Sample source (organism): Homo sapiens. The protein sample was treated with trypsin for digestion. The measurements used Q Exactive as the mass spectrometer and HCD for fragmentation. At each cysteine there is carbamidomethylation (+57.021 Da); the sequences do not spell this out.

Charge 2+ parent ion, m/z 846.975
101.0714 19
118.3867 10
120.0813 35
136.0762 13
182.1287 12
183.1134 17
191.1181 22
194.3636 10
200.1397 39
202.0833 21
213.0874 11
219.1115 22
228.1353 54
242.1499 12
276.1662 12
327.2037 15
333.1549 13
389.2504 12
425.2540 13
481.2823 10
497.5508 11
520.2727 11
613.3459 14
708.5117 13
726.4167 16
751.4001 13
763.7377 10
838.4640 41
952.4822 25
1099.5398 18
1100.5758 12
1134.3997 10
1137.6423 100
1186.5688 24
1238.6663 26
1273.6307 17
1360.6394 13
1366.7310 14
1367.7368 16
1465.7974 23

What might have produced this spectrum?
QVVQTPNTVLSTPFR(+6) - 98%

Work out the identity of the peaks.
| m/z | ion |
|---|---|
| 101.0714 | a1 |
| 120.0813 | F immonium |
| 200.1397 | a2 |
| 228.1353 | b2 |
| 327.2037 | b3 |
| 425.2540 | y3 |
| 613.3459 | y5 |
| 726.4167 | y6 |
| 838.4640 | p-NH3 2+ |
| 1137.6423 | y10 |
| 1238.6663 | y11 |
| 1366.7310 | y12 |
| 1367.7368 | y12 M+1 |
| 1465.7974 | y13 |

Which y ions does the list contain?
y3, y5, y6, y10, y11, y12 and y13.

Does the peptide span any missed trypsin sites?
Missed cleavages: none.